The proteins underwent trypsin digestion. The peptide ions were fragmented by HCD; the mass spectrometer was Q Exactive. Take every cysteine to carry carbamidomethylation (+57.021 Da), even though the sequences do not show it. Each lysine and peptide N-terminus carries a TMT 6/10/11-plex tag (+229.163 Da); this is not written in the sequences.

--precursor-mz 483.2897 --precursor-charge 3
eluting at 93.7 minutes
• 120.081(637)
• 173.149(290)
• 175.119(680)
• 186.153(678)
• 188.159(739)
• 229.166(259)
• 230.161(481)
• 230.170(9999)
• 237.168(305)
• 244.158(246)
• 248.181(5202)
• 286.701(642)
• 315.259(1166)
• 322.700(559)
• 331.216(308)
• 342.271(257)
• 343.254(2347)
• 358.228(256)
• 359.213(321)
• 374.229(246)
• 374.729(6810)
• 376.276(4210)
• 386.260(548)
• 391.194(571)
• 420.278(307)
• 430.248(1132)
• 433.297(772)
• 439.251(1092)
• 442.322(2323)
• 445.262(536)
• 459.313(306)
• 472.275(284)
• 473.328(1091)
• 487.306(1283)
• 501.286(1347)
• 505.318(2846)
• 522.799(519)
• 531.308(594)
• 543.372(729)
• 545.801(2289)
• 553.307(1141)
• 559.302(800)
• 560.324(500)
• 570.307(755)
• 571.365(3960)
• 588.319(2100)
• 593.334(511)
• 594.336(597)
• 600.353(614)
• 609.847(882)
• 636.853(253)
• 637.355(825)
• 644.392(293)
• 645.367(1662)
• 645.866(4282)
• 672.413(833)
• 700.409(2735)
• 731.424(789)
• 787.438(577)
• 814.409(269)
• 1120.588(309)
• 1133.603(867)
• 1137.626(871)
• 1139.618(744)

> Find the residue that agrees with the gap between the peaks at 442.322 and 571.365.
Gap 129.043: glutamate (E), residue mass 129.043.

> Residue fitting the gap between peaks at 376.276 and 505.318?
A residue mass of 129.043, that of glutamate (E), matches the observed gap of 129.042.

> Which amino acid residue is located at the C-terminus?
K (lysine).

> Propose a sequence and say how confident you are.
- LVEESREK (prob. 99%)

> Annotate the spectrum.
230.170 whole tag; 374.729 y4^2+; 376.276 y1; 571.365 b3; 505.318 y2; 700.409 b4; 343.254 b1; 442.322 b2; 487.306 y2-H2O; 315.259 a1; 553.307 y7^2+; 430.248 y5-H2O^2+; 439.251 y5^2+; 672.413 a4; 731.424 y4-NH3; 543.372 a3; 787.438 b5; 322.700 y3-NH3^2+; 331.216 y3^2+; 644.392 y3-NH3; 472.275 b6^2+; 244.158 y2-H2O^2+

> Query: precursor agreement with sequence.
Calculated m/z: 483.2889; error: +1.7 ppm.

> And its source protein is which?
Ras suppressor protein 1 (RSU1, Q15404), residues 8 to 15.